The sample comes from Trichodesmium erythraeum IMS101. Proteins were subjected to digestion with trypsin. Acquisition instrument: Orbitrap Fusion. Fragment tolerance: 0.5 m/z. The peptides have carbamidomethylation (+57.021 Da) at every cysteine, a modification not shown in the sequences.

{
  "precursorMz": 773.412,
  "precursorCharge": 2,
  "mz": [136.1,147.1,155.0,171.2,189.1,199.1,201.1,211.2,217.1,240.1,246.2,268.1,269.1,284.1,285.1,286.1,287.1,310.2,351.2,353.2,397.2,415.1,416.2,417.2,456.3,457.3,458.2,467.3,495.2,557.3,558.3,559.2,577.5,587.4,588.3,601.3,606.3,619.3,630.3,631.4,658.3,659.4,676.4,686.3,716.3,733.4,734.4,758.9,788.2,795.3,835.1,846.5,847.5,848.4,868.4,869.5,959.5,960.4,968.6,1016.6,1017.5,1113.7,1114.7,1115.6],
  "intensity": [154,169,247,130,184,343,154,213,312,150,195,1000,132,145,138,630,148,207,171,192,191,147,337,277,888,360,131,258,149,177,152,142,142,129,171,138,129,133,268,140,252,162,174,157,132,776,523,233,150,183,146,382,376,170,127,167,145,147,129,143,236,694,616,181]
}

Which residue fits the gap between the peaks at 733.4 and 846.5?
The spacing of 113.1 matches leucine or isoleucine (L/I), whose residue mass is 113.1.

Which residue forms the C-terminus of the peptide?
Residue: lysine (K).

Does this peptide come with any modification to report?
No, none.

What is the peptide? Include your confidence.
#1 DTSEPGLLGGYPLVK (99%)

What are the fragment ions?
136.1 (imm Y) | 147.1 (y1) | 189.1 (a2) | 199.1 (b2-H2O) | 217.1 (b2) | 246.2 (y2) | 286.1 (b3-H2O) | 415.1 (b4-H2O) | 456.3 (y4) | 457.3 (y4 M+1) | 557.3 (y11(2+)) | 601.3 (y5-H2O) | 619.3 (y5) | 658.3 (y6-H2O) | 676.4 (y6) | 716.3 (y7-NH3 or y14(2+)) | 733.4 (y7) | 795.3 (b8-H2O) | 846.5 (y8) | 959.5 (y9) | 1016.6 (y10) | 1113.7 (y11) | 1114.7 (y11 M+1)

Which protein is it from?
Uncharacterized protein (Tery_2900, Q110K6), residues 64 to 78.

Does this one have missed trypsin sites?
No.

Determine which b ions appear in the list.
b2.

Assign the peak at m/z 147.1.
Identity of m/z 147.1: y1 - the last residue (K), charge 1+.